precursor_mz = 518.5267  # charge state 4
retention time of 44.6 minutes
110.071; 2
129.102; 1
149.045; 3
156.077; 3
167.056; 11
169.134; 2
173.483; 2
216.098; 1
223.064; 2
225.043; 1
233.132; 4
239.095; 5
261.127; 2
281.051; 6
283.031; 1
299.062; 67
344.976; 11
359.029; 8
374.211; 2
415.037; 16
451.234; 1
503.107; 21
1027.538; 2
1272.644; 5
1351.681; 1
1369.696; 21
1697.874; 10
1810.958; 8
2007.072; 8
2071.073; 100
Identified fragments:
ion	m/z
y1 +H	156.077
y12	1272.644
y13 +P	1369.696
y17	1697.874
y18 +I	1810.958
b2 +M(ox)L	261.127
b3 +I	374.211
y13-H2O	1351.681
a2	233.132
prec	2071.073
imm. H	110.071
Shortlist:
- M(ox)LISAGLPPLKASHSAHSTH (prob. 90%)
Modified residues: oxidation on M1
Theoretical neutral mass: 2070.0680 Da
Matched intensity: 48%
Bonds covered: 5 of 19
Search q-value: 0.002
Protein: ATP-dependent RNA helicase DHX15 (DHX15, O43143)
Protein positions: 68-87
Taxon: Homo sapiens
Neutral mass: 2070.078 Da
Order taken from the database: M1-L2, S4-L7, P9-T19

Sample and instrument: The material is from Homo sapiens. Sample conditions: run type: fraction series; strain: SK-N-MC expressing HLA-A*02:01; material: cells; health: Ewing sarcoma; treatment: untreated; extract: HLA class I peptides (bb7.2 immunoprecipitation); fraction: 3. The samples were not digested with a protease. Acquisition was done on Orbitrap Fusion.